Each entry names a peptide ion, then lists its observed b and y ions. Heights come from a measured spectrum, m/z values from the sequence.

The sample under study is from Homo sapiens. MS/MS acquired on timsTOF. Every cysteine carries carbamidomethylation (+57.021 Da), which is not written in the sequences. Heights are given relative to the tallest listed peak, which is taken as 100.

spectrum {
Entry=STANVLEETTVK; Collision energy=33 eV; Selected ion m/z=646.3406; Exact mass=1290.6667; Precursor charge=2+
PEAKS
374.167; 100.0% b4
473.235; 48.2% b5
577.319; 41.1% y5
706.362; 50.0% y6
819.446; 69.6% y7
918.514; 39.9% y8
1032.557; 19.6% y9
1103.594; 19.6% y10
1145.568; 25.0% b11
}

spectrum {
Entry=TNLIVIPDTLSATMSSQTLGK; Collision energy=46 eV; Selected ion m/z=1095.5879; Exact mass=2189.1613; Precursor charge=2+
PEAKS
216.098; 34.6% b2
317.218; 30.3% y3
329.182; 56.3% b3
442.266; 38.6% b4
541.334; 100.0% b5
654.419; 66.9% b6
720.389; 52.0% y7
751.471; 17.7% b7
851.429; 12.6% y8
952.477; 24.4% y9
1023.514; 56.7% y10
1080.630; 15.0% b10
1110.546; 18.1% y11
1238.699; 16.5% b12
1536.757; 15.7% y15
1649.841; 35.0% y16
}

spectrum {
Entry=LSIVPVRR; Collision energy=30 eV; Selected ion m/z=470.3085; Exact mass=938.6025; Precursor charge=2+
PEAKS
314.207; 8.9% b3
430.288; 12.8% y3
510.329; 23.3% b5
527.341; 100.0% y4
609.397; 14.2% b6
626.410; 84.5% y5
739.494; 17.7% y6
765.498; 22.1% b7
826.526; 26.6% y7
}

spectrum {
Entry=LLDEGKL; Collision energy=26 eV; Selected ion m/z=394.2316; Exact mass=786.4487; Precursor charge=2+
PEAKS
227.175; 16.4% b2
260.197; 28.7% y2
317.218; 60.7% y3
446.261; 33.1% y4
561.288; 63.9% y5
656.361; 24.6% b6
674.372; 100.0% y6
}

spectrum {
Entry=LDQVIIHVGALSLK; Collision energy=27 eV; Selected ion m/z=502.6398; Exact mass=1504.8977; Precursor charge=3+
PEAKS
260.197; 18.9% y2
357.177; 51.1% b3
410.240; 39.8% b7^2
412.753; 27.7% y8^2
456.245; 36.0% b4
469.295; 57.2% y9^2
525.837; 51.5% y10^2
531.350; 34.1% y5
575.371; 43.6% y11^2
588.372; 83.3% y6
639.401; 11.0% y12^2
680.403; 23.5% b13^2
687.440; 37.1% y7
696.914; 100.0% y13^2
819.472; 20.5% b7
824.499; 28.8% y8
937.583; 42.0% y9
1046.599; 31.1% b10
1050.667; 42.0% y10
1149.735; 26.9% y11
}

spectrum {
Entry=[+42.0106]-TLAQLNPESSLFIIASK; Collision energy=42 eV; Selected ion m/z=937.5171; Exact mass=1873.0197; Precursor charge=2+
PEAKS
257.150; 61.3% b2
305.182; 46.2% y3
328.187; 59.7% b3
418.266; 79.0% y4
456.245; 86.6% b4
531.350; 44.5% y5
569.329; 85.7% b5
678.419; 58.0% y6
683.372; 82.4% b6
791.503; 31.9% y7
878.535; 56.3% y8
965.567; 54.6% y9
1094.609; 70.6% y10
1191.662; 84.9% y11
1305.705; 49.6% y12
1343.684; 100.0% b12
1418.789; 43.7% y13
1456.768; 80.7% b13
1617.885; 18.5% y15
}

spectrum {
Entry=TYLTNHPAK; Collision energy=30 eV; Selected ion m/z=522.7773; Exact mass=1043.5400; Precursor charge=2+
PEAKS
218.150; 18.2% y2
265.118; 60.4% b2
315.203; 39.9% y3
378.202; 45.2% b3
452.262; 27.8% y4
566.305; 16.0% y5
667.352; 93.2% y6
730.352; 62.7% b6
780.436; 100.0% y7
898.442; 19.8% b8
943.500; 19.4% y8
}

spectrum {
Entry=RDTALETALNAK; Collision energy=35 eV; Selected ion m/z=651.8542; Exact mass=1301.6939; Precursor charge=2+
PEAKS
272.135; 56.1% b2
373.183; 62.6% b3
444.220; 68.2% b4
445.277; 64.5% y4
516.314; 58.0% y5
557.304; 79.4% b5
686.347; 58.0% b6
746.404; 46.7% y7
787.394; 100.0% b7
858.432; 75.7% b8
971.516; 84.1% b9
1085.559; 53.3% b10
1146.600; 36.5% y11
1156.596; 60.7% b11
}

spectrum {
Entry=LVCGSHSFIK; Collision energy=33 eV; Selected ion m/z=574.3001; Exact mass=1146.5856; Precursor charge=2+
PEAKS
213.160; 59.9% b2
373.190; 52.6% b3
407.265; 10.9% y3
494.297; 52.2% y4
631.356; 45.3% y5
654.303; 34.8% b6
718.388; 24.3% y6
741.335; 22.7% b7
775.410; 100.0% y7
888.403; 38.1% b8
935.440; 72.5% y8
1001.487; 23.9% b9
1034.509; 62.7% y9
}

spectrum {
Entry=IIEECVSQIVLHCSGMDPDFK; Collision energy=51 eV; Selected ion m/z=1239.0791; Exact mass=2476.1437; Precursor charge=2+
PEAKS
294.181; 66.9% y2
506.261; 100.0% y4
744.360; 52.2% b6
831.392; 23.5% b7
1056.412; 32.2% y9
1072.534; 41.7% b9
1171.603; 79.2% b10
1405.624; 73.0% y12
}

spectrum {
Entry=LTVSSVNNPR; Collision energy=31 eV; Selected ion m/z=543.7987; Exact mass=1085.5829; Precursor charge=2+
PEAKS
272.172; 47.0% y2
386.215; 42.2% y3
401.239; 28.5% b4
488.271; 31.1% b5
500.258; 22.6% y4
599.326; 61.9% y5
686.358; 23.7% y6
773.390; 100.0% y7
815.426; 18.9% b8
872.458; 80.8% y8
912.479; 21.1% b9
973.506; 27.0% y9
}

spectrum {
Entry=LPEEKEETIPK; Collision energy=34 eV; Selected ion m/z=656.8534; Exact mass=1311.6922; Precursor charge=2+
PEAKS
244.166; 100.0% y2
458.297; 31.2% y4
469.229; 94.7% b4
587.340; 39.4% y5
597.324; 24.1% b5
716.383; 31.2% y6
726.367; 46.5% b6
844.477; 34.1% y7
855.409; 45.9% b7
956.457; 34.1% b8
973.520; 67.6% y8
1069.541; 40.6% b9
1102.563; 27.1% y9
1166.594; 17.1% b10
1199.615; 40.6% y10
}